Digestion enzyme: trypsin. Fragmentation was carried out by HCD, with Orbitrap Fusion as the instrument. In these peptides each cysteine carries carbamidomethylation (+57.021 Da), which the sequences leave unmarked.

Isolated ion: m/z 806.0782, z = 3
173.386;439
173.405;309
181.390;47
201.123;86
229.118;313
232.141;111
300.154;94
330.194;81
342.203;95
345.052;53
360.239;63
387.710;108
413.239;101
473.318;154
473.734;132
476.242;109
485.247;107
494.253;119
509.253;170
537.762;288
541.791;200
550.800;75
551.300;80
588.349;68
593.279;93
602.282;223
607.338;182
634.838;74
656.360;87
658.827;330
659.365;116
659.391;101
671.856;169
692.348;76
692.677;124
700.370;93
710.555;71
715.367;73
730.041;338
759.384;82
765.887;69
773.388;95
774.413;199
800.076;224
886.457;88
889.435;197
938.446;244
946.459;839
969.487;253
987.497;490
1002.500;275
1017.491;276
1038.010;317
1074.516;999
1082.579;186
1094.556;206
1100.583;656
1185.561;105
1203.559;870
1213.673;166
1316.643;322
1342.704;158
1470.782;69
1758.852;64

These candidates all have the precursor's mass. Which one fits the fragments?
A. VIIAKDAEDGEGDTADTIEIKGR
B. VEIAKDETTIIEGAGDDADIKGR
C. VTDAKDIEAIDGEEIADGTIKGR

B. b and y ions matched to peaks: 3 for A, 40 for B and 4 for C.

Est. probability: 0.99
Peak identities: 201.123: a2, 229.118: b2, 232.141: y2, 300.154: int IEG, 330.194: y6^2, 342.203: b3, 360.239: y3, 387.710: y7^2, 413.239: b4, 473.318: y4, 473.734: y9^2, 485.247: b9-H2O^2, 494.253: b9^2, 509.253: y10^2, 537.762: y11^2, 541.791: b10-H2O^2, 550.800: b10^2, 551.300: b10^2 iso1, 588.349: y5, 593.279: y12-H2O^2, 602.282: y12^2, 607.338: b11^2, 656.360: b6, 658.827: y13^2, 659.391: y6, 671.856: b12^2, 692.348: y20^3, 692.677: y20^3 iso1, 700.370: b13^2, 715.367: y14^2, 730.041: y21^3, 765.887: y15^2, 774.413: y7, 800.076: prec-H2O^3, 886.457: b8, 889.435: y8, 938.446: y18^2, 946.459: y9, 969.487: b9-H2O, 987.497: b9, 1002.500: y19^2, 1017.491: y10, 1038.010: y20^2, 1074.516: y11, 1082.579: b10-H2O, 1094.556: y21^2, 1100.583: b10, 1185.561: y12-H2O, 1203.559: y12, 1213.673: b11, 1316.643: y13, 1342.704: b12, 1470.782: b14